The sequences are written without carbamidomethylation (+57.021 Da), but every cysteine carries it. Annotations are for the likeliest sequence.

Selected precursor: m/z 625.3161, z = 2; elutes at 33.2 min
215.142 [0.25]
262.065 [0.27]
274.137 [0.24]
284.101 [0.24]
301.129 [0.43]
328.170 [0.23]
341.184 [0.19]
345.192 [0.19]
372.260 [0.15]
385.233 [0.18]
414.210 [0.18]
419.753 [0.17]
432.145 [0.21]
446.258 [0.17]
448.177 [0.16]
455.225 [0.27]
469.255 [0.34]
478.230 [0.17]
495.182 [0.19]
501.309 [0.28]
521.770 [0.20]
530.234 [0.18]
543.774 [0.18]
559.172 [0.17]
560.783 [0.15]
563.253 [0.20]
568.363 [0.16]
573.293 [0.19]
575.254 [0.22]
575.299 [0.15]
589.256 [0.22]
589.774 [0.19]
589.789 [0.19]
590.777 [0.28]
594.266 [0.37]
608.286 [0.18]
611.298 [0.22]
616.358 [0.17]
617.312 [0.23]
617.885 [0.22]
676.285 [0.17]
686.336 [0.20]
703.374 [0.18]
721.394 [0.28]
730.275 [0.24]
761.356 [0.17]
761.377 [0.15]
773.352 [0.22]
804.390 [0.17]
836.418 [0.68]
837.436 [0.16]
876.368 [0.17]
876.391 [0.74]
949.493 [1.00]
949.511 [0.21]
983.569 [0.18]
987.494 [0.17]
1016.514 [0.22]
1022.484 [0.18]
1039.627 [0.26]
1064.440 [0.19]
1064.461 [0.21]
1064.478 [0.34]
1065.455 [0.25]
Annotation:
y3 +KPK 372.260
y6 +YEG 721.394
y7 +D 836.418
y8 +L 949.493
b2 +NW 301.129
b3 +L 414.210
y6-H2O 703.374
b2-NH3 284.101
int. YEGK 478.230
Call: NWLDYEGKPK
Reliability: very likely
Modifications: none; Share of listed intensity explained: 22%; Organism: Candidatus Lokiarchaeum; Measured neutral mass: 1248.618 Da

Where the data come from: The sample was taken from Candidatus Lokiarchaeum ossiferum. Sample details: material: formaldehyde-crosslinked cell lysate; treatment: anti-Lokiactin antibody pull-down; extract: immunoprecipitation, on-bead digest. Enzymatic digestion was performed using trypsin. Instrument | timsTOF HT.